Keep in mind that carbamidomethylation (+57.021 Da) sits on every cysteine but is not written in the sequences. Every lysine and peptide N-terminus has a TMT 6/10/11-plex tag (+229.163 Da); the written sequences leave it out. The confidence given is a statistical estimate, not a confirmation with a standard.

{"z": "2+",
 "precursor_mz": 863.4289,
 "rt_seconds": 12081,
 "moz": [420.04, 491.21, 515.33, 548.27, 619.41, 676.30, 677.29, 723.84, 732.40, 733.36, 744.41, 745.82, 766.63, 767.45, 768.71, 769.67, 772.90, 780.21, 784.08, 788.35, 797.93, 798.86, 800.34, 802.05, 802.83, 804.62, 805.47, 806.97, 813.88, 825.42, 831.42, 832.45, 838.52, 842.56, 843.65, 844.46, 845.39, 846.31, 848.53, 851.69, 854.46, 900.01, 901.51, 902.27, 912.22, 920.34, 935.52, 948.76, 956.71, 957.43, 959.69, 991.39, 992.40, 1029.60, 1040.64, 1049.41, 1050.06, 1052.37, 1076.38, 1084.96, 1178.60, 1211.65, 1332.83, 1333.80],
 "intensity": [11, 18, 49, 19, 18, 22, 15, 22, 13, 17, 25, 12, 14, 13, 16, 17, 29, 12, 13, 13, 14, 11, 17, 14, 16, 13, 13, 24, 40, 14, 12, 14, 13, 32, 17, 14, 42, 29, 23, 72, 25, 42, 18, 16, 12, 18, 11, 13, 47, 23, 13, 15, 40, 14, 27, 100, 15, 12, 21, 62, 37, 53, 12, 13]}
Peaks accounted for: {"548.27": "y4", "935.52": "y7 +EEE", "1211.65": "y9 +LY", "515.33": "b3 +LGD", "1049.41": "b7", "1178.60": "b8 +E", "788.35": "y6-H2O", "854.46": "precursor-H2O²⁺"}
Proposed peptide: LGDLYEEEMREL - 99%
Mods: only the fixed ones
Molecular formula: C72[13C]4H121N16[15N]O26S
Mass error: -3.6 ppm
Explained intensity: 21%
Backbone bonds with an ion: 4 of 11
Protein match: Vimentin (Vim, P31000)
Location: 146-157
Taxon: Rattus norvegicus
Observed mass: 1724.843 Da
Cleavage: one end was not made by the enzyme
Order not shown by the fragments: L1-D3, L4-Y5, M9-L12

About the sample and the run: The sample originates from Rattus norvegicus. Sample conditions: strain: Han Wistar (RjHan:WI); time: 12 weeks on diet; diet: CDAA and CSAA animals mixed in one TMT plex. Protein digestion was performed with trypsin. For these measurements the instrument was Orbitrap Fusion Lumos and fragmentation was done by CID. MS2 resolution: low (0.5 m/z tolerance).